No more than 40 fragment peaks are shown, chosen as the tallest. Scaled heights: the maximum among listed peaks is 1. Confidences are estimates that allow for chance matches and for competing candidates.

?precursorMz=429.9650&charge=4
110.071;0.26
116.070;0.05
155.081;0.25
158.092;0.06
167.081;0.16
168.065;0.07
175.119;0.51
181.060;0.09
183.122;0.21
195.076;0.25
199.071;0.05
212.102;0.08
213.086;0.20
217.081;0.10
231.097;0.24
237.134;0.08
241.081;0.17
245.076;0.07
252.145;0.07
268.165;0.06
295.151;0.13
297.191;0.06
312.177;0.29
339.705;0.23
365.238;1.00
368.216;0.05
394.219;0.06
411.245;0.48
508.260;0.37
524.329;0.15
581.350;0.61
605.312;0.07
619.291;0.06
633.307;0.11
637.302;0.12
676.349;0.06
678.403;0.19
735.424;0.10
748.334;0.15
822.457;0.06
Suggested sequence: (tmt)-EEYDESGPGIVHR, probability 0.99
Modifications: a TMT 6/10/11-plex tag on the N-terminus; Formula: C71[13C]4H114N19[15N]O26; Monoisotopic mass: 1715.8318 Da; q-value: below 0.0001; Observed mass: 1715.831 Da
Interpreted peaks:
H immonium 110.071
int GP 155.081
y1-NH3 158.092
y1 175.119
int ES-H2O 199.071
int GPG 212.102
int ES 217.081
int VH 237.134
int DE 245.076
int PGI 268.165
y2-NH3 295.151
y2 312.177
y6^2 339.705
y7^2 368.216
y3-NH3 394.219
y3 411.245
y4 524.329
y5 581.350
b3-H2O 633.307
y6 678.403
y7 735.424
b4-H2O 748.334
y8 822.457

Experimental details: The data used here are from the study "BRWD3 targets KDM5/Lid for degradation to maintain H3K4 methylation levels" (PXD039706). Taxonomy: Drosophila melanogaster. The enzyme used for digestion was trypsin. The mass spectrometer used was Orbitrap Fusion, with HCD as the fragmentation method.